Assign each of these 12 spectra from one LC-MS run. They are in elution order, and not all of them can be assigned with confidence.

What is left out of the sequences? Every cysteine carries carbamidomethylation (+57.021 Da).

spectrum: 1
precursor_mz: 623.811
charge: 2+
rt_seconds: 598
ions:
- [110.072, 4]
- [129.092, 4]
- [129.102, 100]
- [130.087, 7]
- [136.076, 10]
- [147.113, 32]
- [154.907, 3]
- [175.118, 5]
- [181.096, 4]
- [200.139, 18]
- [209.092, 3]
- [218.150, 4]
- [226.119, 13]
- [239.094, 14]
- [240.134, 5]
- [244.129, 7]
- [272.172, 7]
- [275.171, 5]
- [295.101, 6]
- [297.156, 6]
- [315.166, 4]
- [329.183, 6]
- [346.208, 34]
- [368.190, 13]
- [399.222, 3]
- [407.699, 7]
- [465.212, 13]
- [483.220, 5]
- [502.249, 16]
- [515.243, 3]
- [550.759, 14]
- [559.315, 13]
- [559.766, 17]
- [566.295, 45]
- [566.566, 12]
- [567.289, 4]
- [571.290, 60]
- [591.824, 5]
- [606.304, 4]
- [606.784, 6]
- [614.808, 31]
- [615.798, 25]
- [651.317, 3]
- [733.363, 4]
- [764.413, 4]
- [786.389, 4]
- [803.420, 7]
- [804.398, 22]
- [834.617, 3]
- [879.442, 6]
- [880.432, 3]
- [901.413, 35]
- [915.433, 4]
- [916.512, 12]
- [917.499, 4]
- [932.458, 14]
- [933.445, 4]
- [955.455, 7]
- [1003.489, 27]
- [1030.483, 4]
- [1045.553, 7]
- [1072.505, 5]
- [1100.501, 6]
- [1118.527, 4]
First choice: DKAQAHIDAGAK plus a sodium ion in place of a proton (+21.982 Da), site not determined (90%)
Peaks accounted for: 147.113 (y1), 218.150 (y2), 275.171 (y3), 346.208 (y4), 483.220 (y5), 733.363 (y7), 804.398 (y8), 932.458 (y9), 1003.489 (y10), 502.249 (y10++), 566.295 (y11++), 244.129 (b2), 315.166 (b3), 651.317 (b6), 764.413 (b7), 901.413 (b8), 515.243 (b10++), 1100.501 (b11), 550.759 (b11++), 129.102 (y1-H2O), 130.087 (y1-NH3), 200.139 (y2-H2O), 329.183 (y4-NH3), 465.212 (y5-H2O), 786.389 (y8-H2O), 915.433 (y9-NH3), 226.119 (b2-H2O), 297.156 (b3-H2O), 614.808 (precursor-H2O++), 110.072 (H immonium)

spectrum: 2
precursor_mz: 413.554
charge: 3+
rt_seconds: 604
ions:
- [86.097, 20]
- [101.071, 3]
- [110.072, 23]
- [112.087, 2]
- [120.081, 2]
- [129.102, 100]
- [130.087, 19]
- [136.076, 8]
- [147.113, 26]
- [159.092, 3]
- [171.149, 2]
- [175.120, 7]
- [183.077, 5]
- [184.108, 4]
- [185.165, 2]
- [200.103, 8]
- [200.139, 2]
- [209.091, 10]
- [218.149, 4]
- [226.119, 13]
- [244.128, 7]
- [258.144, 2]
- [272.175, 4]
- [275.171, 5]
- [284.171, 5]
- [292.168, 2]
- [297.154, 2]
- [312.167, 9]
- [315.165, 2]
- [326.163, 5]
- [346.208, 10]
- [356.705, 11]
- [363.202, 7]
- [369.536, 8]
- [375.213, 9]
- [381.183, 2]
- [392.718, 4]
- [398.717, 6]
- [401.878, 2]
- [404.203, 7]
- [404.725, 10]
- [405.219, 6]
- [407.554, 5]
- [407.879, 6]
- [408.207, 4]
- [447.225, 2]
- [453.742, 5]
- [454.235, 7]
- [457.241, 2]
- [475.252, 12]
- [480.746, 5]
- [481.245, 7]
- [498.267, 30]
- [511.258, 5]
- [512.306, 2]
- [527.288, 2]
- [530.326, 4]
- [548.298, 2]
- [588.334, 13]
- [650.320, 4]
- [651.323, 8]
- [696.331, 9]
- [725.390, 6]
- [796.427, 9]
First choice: no confident match

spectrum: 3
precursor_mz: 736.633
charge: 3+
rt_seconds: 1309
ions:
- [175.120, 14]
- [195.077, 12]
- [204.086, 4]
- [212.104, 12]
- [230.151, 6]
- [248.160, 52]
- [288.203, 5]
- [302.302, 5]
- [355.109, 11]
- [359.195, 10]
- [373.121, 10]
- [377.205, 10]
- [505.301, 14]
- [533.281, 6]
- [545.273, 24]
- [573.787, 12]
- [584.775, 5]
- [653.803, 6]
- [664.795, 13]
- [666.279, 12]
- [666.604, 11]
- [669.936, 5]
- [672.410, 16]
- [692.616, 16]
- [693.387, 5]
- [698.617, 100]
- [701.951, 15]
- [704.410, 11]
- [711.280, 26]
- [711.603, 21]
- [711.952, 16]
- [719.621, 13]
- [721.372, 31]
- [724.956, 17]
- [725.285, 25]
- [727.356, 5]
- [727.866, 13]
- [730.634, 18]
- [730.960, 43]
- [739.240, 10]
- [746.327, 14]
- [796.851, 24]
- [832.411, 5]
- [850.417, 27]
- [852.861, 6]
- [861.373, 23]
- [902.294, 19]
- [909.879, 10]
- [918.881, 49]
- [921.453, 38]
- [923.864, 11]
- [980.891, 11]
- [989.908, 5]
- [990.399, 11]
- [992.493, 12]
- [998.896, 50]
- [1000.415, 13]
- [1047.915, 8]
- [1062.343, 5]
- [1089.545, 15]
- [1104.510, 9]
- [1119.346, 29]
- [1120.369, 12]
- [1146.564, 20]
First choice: NPCDETYCGPAAESEKETK, carrying a sodium ion in place of a proton (+21.982 Da) at an undetermined site (90%)
Peaks accounted for: 248.160 (y2), 377.205 (y3), 505.301 (y4), 721.372 (y6), 850.417 (y7), 921.453 (y8), 992.493 (y9), 1089.545 (y10), 545.273 (y10++), 1146.564 (y11), 573.787 (y11++), 653.803 (y12++), 861.373 (y15++), 918.881 (y16++), 998.896 (y17++), 698.617 (y18+++), 212.104 (b2), 739.240 (b6), 902.294 (b7), 1062.343 (b8), 1119.346 (b9), 230.151 (y2-H2O), 359.195 (y3-H2O), 832.411 (y7-H2O), 852.861 (y15-NH3++), 909.879 (y16-H2O++), 989.908 (y17-H2O++), 990.399 (y17-NH3++), 195.077 (b2-NH3), 355.109 (b3-NH3), 730.634 (precursor-H2O+++), 730.960 (precursor-NH3+++), 373.121 (int. PCD)

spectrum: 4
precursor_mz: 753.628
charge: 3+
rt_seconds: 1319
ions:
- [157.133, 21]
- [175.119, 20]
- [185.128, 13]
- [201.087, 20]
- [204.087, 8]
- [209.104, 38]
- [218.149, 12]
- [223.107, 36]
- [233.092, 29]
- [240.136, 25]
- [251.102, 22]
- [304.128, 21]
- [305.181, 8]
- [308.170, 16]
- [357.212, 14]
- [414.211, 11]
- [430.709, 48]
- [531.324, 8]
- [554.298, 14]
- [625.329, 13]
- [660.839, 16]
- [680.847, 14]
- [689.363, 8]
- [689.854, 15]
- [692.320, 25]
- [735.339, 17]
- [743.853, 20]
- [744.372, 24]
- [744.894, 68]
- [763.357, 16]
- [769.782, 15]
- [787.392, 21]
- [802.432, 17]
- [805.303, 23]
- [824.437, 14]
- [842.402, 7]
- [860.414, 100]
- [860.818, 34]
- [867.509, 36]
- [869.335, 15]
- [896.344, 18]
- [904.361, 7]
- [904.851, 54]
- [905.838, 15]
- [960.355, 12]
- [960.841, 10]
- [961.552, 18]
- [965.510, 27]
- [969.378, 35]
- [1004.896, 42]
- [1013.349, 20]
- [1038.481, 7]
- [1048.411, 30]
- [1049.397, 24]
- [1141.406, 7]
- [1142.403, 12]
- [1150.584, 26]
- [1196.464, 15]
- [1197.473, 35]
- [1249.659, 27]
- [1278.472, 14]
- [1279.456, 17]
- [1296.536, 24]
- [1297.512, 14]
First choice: YSAEAQAMQHQ(deam)CTCCQER (85%) or YSAEAQAMQ(deam)HQCTCCQER (15%)
Matched intensity: 34% | Backbone bonds with an ion: 11 of 17 | Residues whose order the peaks leave open: M8-Q9, C12-E17
Peaks accounted for for the leading candidate: 175.119 (y1), 1013.349 (y7), 1142.403 (y8), 1279.456 (y9), 769.782 (y11++), 805.303 (y12++), 869.335 (y13++), 904.851 (y14++), 969.378 (y15++), 1004.896 (y16++), 1048.411 (y17++), 251.102 (b2), 414.211 (y3-H2O), 860.818 (y13-NH3++), 896.344 (y14-NH3++), 960.355 (y15-H2O++), 960.841 (y15-NH3++), 233.092 (b2-H2O), 304.128 (b3-H2O), 223.107 (a2)

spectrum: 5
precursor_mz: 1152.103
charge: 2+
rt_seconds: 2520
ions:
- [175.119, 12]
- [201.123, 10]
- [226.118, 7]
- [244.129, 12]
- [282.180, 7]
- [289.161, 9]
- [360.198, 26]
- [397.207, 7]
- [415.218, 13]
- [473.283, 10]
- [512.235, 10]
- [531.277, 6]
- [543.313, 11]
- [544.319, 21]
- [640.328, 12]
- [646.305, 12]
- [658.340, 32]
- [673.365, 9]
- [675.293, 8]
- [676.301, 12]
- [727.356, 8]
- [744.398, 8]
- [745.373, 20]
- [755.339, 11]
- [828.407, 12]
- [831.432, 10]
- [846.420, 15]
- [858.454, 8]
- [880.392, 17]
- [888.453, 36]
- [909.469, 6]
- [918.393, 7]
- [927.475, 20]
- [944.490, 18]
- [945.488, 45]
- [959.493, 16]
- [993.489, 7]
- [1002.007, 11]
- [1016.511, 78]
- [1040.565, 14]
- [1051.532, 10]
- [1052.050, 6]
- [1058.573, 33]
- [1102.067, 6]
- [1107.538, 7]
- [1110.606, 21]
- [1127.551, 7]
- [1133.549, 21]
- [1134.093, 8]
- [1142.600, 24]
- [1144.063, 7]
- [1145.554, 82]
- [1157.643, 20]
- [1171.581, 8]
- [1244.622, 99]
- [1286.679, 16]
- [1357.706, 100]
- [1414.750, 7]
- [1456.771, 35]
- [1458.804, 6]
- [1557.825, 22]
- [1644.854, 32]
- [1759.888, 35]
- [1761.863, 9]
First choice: VTVDKDSTVIVEGAGSAEAIANR picked at isotope +1 (99%)
Matched intensity: 84% | Backbone bonds with an ion: 22 of 22 | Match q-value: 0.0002 | Residues whose order the peaks leave open: none
Peaks accounted for: 175.119 (y1), 289.161 (y2), 360.198 (y3), 473.283 (y4), 544.319 (y5), 673.365 (y6), 744.398 (y7), 831.432 (y8), 888.453 (y9), 959.493 (y10), 1016.511 (y11), 1145.554 (y12), 1244.622 (y13), 1357.706 (y14), 1456.771 (y15), 1557.825 (y16), 1644.854 (y17), 1759.888 (y18), 944.490 (y19++), 1002.007 (y20++), 1051.532 (y21++), 1102.067 (y22++), 201.123 (b2), 415.218 (b4), 543.313 (b5), 658.340 (b6), 745.373 (b7), 846.420 (b8), 945.488 (b9), 1058.573 (b10), 1157.643 (b11), 1286.679 (b12), 1414.750 (b14), 1127.551 (y12-H2O), 993.489 (y20-NH3++), 282.180 (b3-H2O), 397.207 (b4-H2O), 640.328 (b6-H2O), 727.356 (b7-H2O), 828.407 (b8-H2O), 927.475 (b9-H2O), 1040.565 (b10-H2O), 1142.600 (precursor-H2O++), 244.129 (int. DK)

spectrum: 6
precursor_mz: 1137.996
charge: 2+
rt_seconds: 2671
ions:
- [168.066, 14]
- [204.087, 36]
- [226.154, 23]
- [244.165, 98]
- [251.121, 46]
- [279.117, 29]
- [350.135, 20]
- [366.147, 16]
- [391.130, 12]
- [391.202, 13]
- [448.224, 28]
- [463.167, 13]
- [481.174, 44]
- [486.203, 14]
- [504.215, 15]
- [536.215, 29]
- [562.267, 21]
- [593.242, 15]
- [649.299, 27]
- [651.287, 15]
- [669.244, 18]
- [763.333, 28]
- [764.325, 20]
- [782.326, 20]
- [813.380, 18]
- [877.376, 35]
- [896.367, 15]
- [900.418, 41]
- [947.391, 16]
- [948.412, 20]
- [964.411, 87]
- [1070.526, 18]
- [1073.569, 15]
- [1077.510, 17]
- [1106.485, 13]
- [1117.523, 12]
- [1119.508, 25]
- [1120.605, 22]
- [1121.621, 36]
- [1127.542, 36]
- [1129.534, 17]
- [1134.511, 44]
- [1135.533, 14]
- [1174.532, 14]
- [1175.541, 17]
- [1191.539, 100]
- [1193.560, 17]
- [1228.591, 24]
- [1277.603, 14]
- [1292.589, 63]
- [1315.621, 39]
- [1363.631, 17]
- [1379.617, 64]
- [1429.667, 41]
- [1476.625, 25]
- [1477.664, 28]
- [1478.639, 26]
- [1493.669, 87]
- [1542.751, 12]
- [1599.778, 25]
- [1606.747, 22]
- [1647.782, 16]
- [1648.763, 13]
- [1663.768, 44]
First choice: MISDMGMKSTGGLSNNSNGM(ox)PK picked at isotope +2 (90%)
Matched intensity: 53% | Backbone bonds with an ion: 13 of 21 | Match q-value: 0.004 | Residues whose order the peaks leave open: M1-K8, P21-K22
Peaks accounted for: 244.165 (y2), 391.202 (y3), 448.224 (y4), 562.267 (y5), 649.299 (y6), 763.333 (y7), 877.376 (y8), 964.411 (y9), 1077.510 (y10), 1134.511 (y11), 1191.539 (y12), 1292.589 (y13), 1379.617 (y14), 226.154 (y2-H2O), 813.380 (y8-CH4SO), 900.418 (y9-CH4SO), 947.391 (y9-NH3), 1070.526 (y11-CH4SO), 1127.542 (y12-CH4SO), 1174.532 (y12-NH3), 1228.591 (y13-CH4SO), 1315.621 (y14-CH4SO), 1493.669 (b15-NH3), 391.130 (int. SDMG), 1175.541 (y12-NH3 M+1)

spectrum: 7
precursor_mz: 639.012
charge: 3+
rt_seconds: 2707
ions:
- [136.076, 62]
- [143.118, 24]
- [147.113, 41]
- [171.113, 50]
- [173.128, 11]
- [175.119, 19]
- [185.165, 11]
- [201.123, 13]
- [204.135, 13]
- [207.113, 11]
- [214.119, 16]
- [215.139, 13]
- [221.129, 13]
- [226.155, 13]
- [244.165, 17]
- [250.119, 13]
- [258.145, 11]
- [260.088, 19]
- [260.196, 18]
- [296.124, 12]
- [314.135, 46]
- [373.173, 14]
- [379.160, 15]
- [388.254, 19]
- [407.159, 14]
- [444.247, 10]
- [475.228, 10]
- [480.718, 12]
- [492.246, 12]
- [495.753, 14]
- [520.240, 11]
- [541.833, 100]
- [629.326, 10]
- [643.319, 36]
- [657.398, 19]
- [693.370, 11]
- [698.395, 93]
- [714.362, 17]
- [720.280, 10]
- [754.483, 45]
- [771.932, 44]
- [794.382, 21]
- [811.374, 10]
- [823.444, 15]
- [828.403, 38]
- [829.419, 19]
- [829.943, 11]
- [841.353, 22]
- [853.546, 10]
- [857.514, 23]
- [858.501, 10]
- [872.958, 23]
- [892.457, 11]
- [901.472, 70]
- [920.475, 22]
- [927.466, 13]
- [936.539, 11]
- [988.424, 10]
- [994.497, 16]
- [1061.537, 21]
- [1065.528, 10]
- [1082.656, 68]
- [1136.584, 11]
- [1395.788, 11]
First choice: unknown

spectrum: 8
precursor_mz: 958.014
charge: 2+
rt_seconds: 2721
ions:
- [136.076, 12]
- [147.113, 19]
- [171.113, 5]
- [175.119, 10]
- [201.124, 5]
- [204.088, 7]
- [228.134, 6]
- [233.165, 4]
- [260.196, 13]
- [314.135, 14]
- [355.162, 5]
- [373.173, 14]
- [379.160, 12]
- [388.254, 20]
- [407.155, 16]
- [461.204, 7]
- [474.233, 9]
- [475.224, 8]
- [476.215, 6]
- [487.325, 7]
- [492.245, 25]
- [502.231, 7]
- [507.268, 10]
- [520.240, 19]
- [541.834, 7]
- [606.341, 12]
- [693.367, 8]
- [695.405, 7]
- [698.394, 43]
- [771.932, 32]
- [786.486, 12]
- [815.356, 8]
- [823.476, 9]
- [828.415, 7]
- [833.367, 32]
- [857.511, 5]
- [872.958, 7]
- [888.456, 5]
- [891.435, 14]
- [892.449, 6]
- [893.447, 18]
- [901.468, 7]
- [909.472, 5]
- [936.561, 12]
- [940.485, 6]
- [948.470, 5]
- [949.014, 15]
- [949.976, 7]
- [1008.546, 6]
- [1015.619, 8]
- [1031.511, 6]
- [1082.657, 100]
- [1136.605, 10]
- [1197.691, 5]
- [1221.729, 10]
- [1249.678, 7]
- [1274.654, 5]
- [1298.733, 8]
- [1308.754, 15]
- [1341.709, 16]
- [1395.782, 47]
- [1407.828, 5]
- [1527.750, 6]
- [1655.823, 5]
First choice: no reliable match

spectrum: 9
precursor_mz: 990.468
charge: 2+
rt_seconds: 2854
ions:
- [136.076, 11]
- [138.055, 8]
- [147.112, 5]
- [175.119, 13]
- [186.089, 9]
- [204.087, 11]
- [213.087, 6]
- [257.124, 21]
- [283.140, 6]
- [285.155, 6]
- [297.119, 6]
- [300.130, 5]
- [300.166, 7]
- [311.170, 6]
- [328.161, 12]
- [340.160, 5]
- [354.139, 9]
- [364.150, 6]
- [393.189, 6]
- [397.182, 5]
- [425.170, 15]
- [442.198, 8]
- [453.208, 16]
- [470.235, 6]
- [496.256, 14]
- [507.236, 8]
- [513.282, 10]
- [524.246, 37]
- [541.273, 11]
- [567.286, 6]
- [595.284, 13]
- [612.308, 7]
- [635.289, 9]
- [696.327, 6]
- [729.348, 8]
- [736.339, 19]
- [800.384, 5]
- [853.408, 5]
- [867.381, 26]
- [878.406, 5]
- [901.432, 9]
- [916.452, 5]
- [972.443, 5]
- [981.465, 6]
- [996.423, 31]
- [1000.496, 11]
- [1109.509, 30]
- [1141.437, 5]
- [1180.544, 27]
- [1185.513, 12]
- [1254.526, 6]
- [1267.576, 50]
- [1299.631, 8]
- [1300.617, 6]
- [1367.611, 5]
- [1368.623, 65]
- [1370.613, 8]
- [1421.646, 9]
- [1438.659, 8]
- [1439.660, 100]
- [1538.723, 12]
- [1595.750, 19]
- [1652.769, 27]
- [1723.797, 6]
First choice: no confident match

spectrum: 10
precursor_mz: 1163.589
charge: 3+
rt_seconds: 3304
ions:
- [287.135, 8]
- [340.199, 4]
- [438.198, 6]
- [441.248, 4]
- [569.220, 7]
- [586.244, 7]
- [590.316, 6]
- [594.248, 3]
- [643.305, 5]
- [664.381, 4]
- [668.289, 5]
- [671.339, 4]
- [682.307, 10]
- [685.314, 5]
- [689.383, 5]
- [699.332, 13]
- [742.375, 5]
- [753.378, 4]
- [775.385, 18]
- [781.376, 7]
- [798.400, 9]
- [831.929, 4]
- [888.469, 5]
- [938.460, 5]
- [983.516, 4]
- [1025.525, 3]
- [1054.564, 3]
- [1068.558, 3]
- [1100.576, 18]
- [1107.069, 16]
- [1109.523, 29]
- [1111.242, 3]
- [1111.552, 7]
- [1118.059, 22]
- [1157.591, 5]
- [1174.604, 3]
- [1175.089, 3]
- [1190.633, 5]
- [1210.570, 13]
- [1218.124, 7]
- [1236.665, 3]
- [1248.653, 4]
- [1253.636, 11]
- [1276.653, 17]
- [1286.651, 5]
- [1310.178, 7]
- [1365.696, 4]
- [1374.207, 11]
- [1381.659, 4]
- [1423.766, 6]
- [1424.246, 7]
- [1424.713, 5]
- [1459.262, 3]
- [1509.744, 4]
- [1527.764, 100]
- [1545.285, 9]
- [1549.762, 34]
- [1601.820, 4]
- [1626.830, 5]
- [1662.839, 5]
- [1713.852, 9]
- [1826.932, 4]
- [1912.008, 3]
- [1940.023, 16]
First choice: SAQLGDAVQLASLPPAGDILPNKTPCYITGWGR with a sodium ion in place of a proton (+21.982 Da) (unlocalised) (90%)
Peaks accounted for: 689.383 (y6), 1109.523 (y9), 1210.570 (y10), 1549.762 (y13), 775.385 (y13++), 1662.839 (y14), 831.929 (y14++), 888.469 (y15++), 1118.059 (y20++), 1174.604 (y21++), 1218.124 (y22++), 1253.636 (y23++), 1310.178 (y24++), 1374.207 (y25++), 1459.262 (y27++), 1545.285 (y29++), 1601.820 (y30++), 287.135 (b3), 643.305 (b7), 742.375 (b8), 983.516 (b10), 1054.564 (b11), 1713.852 (b18), 1826.932 (b19), 1940.023 (b20), 1190.633 (b24++), 1365.696 (y25-NH3++), 1236.665 (b13-H2O), 1527.764 (b30-NH3++), 1157.591 (precursor-H2O+++), 340.199 (int. PNK), 441.248 (int. PNKT)

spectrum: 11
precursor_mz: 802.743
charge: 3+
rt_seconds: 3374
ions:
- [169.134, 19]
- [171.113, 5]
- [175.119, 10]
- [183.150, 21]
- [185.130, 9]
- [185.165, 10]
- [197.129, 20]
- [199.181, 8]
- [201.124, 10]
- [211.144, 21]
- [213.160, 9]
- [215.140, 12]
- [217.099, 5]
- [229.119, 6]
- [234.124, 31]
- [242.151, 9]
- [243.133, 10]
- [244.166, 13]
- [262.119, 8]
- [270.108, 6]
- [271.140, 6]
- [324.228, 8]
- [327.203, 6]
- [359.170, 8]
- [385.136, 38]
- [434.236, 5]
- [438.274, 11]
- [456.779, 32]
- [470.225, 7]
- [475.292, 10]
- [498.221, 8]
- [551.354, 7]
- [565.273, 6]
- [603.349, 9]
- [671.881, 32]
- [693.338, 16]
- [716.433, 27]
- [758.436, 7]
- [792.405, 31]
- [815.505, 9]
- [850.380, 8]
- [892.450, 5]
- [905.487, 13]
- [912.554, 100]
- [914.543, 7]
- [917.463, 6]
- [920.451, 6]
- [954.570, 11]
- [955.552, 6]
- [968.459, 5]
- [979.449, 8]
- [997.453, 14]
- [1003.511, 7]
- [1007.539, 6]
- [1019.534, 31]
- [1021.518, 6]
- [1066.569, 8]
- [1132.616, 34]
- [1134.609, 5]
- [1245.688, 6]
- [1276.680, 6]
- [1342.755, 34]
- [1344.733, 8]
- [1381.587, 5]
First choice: no confident match

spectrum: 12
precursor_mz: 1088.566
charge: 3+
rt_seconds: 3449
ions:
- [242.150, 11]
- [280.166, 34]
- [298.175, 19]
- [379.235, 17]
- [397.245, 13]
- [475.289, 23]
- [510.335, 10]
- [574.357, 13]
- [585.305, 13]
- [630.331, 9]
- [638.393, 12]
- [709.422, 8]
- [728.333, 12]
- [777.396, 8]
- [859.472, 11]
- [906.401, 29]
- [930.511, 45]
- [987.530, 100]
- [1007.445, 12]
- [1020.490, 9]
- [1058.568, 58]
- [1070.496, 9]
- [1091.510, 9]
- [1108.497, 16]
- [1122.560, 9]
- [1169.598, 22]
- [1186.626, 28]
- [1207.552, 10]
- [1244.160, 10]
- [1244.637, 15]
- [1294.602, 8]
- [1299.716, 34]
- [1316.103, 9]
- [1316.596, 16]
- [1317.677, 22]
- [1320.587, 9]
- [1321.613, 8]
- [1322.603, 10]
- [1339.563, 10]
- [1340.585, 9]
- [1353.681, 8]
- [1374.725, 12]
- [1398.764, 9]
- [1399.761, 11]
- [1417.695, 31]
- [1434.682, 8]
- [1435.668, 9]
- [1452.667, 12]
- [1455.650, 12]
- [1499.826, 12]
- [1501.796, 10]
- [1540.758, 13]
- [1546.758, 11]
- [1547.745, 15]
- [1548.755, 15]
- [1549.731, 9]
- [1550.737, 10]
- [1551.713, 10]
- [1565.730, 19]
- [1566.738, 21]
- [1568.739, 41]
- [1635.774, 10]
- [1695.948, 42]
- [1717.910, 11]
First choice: VGMTQIFNEDGQLIPVTVLQAGPCVVTQVK with a sodium ion in place of a proton (+21.982 Da) (unlocalised) (40%)
Peaks accounted for: 475.289 (y4), 574.357 (y5), 930.511 (y8), 987.530 (y9), 1058.568 (y10), 1186.626 (y11), 1299.716 (y12), 1398.764 (y13), 1499.826 (y14), 1695.948 (y16), 1244.160 (y23++), 1317.677 (y24++), 630.331 (b6), 777.396 (b7), 1020.490 (b9), 1455.650 (b13), 1568.739 (b14), 1169.598 (y11-NH3), 585.305 (y11-NH3++), 1550.737 (b14-H2O), 1551.713 (b14-NH3), 242.150 (int. QI), 280.166 (int. PVT-H2O), 298.175 (int. PVT), 397.245 (int. PVTV), 638.393 (int. PVTVLQ), 1399.761 (y13 M+1)

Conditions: Digestion was done with trypsin.